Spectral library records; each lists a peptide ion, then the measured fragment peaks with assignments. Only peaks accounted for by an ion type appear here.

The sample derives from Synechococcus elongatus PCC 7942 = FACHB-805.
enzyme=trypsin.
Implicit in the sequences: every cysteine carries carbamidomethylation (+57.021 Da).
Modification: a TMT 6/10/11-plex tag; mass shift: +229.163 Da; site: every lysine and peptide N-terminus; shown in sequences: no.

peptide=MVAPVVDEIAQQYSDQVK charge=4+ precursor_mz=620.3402
[136.08] 390 imm Y
[230.17] 624 tag ion
[376.28] 918 y1
[460.28] 242 b2
[475.34] 341 y2
[531.32] 847 b3
[586.38] 999 y3-17
[603.40] 216 y3
[699.44] 120 a5
[718.43] 138 y4
[727.44] 557 b5
[805.46] 193 y5
[968.53] 125 y6
[1070.58] 156 b8
How sure: 99%

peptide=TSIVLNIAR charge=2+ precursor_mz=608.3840
[112.09] 96 imm R-17
[158.09] 198 y1-17
[175.12] 999 y1
[229.13] 86 y2-17
[230.17] 928 tag ion
[246.16] 147 y2
[531.33] 90 b3
[630.40] 154 b4
[743.49] 92 b5
[857.53] 111 b6
[885.55] 68 y8
How sure: 99%